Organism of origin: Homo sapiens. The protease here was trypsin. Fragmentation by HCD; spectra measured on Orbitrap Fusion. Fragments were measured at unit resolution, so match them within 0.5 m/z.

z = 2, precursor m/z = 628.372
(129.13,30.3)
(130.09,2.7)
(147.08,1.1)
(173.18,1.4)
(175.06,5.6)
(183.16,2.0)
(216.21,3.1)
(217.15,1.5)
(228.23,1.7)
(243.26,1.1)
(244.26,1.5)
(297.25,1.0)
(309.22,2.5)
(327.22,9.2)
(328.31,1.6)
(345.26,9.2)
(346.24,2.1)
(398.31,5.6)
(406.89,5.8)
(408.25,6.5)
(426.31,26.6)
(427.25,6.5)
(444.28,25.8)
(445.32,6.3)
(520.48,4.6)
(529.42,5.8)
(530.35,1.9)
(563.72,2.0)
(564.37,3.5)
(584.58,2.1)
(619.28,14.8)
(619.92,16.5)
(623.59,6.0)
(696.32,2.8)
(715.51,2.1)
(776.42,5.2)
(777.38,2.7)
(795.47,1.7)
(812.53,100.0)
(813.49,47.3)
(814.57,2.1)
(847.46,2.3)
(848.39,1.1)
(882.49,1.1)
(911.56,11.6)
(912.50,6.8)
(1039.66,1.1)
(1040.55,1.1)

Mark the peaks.
mz,ion
175.06,y1 +R
529.42,y4 +LLK
715.51,y6 +AD
812.53,y7 +P
406.89,y7²⁺
911.56,y8 +V
520.48,y9²⁺ +K
345.26,b3 +ESK
444.28,b4 +V
398.31,y3-H2O
327.22,b3-H2O
426.31,b4-H2O
619.28,prec-H2O²⁺
445.32,b4 isotope
530.35,y4 isotope
813.49,y7 isotope
912.50,y8 isotope

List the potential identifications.
ESKVPADLLKR [very strong, 99%]

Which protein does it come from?
DNA-dependent protein kinase catalytic subunit (PRKDC, P78527), residues 3875 to 3885.

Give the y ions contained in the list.
y1, y4, y6, y7, y8 and y9.

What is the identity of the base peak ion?
m/z 812.53 corresponds to y7, i.e. the last 7 residues (PADLLKR), charge 1+.

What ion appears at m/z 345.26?
Assignment for m/z 345.26: b3, i.e. the first 3 residues (ESK), charge 1+.